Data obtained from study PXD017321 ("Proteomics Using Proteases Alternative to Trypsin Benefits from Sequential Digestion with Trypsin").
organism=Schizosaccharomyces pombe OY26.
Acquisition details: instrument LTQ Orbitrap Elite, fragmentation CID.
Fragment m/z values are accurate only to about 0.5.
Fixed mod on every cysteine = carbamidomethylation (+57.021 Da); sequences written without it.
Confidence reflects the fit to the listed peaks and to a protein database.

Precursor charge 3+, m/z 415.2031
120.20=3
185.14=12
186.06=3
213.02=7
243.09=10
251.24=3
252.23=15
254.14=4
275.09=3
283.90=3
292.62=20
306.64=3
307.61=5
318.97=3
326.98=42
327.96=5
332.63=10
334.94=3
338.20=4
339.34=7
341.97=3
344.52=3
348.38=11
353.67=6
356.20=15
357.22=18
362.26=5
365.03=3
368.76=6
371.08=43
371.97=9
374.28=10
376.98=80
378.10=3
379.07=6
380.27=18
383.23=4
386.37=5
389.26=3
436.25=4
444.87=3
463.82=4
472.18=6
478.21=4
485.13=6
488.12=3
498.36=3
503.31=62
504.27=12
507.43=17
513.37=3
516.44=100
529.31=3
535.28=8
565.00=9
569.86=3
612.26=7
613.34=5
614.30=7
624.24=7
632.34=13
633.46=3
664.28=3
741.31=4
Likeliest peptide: DPGKDVEFLHS (0.99)
Chemical formula: C55H82N14O19
Precursor error: -0.5 ppm
Explained intensity: 65%
Backbone bonds with an ion: 8 of 10
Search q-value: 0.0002
Protein: Probable proteasome subunit alpha type-4 (pre6, Q10329)
Protein positions: 212-222
Organism: Schizosaccharomyces pombe
Residues the ladder does not order: G3-D5
Identified fragments: 185.14 a2 | 213.02 b2 | 243.09 y2 | 252.23 y4++ or b3-H2O | 306.64 b6++ | 338.20 y3-H2O | 356.20 y3 | 357.22 y6-H2O++ | 371.08 b7++ | 376.98 y10+++ | 380.27 b4-H2O or b10+++ | 503.31 y4 | 504.27 y4 M+1 | 507.43 y9-H2O++ | 513.37 b5 | 516.44 y9++ | 565.00 y10++ | 569.86 b10++ | 612.26 b6 | 632.34 y5 | 633.46 y5 M+1 | 741.31 b7